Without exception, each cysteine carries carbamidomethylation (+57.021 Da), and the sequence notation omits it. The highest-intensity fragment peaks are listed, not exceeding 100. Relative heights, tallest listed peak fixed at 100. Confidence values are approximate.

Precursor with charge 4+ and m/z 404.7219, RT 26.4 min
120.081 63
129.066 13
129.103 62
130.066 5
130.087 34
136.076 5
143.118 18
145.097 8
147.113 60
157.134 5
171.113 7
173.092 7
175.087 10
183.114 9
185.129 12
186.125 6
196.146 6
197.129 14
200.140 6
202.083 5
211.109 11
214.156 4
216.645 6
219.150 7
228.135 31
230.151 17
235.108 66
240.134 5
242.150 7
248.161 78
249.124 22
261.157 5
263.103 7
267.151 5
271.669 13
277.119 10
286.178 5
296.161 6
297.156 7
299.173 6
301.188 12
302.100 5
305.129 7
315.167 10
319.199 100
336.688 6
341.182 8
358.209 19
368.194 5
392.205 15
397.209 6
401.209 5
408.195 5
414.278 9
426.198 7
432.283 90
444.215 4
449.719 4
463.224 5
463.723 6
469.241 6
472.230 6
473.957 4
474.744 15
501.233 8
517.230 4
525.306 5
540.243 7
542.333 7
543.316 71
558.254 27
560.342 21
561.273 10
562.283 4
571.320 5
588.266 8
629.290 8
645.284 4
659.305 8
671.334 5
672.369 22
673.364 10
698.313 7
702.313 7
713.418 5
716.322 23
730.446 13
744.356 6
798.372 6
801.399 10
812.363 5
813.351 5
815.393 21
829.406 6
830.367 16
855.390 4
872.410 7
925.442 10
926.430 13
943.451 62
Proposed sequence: INSAKDDAAGLQIATK (99%)
PTMs: none; Monoisotopic mass: 1614.8577 Da; Matched intensity: 60%; Backbone bonds with an ion: 11 of 15; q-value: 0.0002; Order not shown by the fragments: I1-N2, A4-D7
Labelled peaks:
319.20: y3
432.28: y4
248.16: y2
543.32: y5-NH3
943.45: b10
129.10: y1-H2O
147.11: y1
130.09: y1-NH3
228.14: b2
815.39: b8
560.34: y5
143.12: internal GL-CO
230.15: y2-H2O
129.07: internal AG
926.43: b10-NH3
730.45: y7
271.67: y5-H2O++
301.19: y3-H2O
185.13: internal IA
211.11: b2-NH3
315.17: b3
925.44: b10-H2O
145.10: internal AT-CO
242.15: internal LQ
173.09: internal AT
297.16: b3-H2O
542.33: y5-H2O
171.11: internal GL
200.14: a2
472.23: b10++
744.36: b7
798.37: b8-NH3
299.17: internal GLQ
463.72: b10-H2O++ isotope
216.65: y4++
302.10: internal DDA
157.13: internal IA-CO
463.22: b10-H2O++
713.42: y7-NH3
368.19: b4-H2O
286.18: internal IAT
202.08: internal NS
214.16: internal LQ-CO

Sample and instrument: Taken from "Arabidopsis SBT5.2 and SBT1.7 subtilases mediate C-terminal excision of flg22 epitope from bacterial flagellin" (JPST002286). Conditions of this sample: organism: Arabidopsis thaliana; strain: Columbia; material: submerged culture medium; genotype: wild type; medium: B5 liquid medium with 1% sucrose; extract: Lys-C/trypsin digest. The sample was digested using trypsin. The peptide ions were fragmented by HCD; the mass spectrometer was Q Exactive.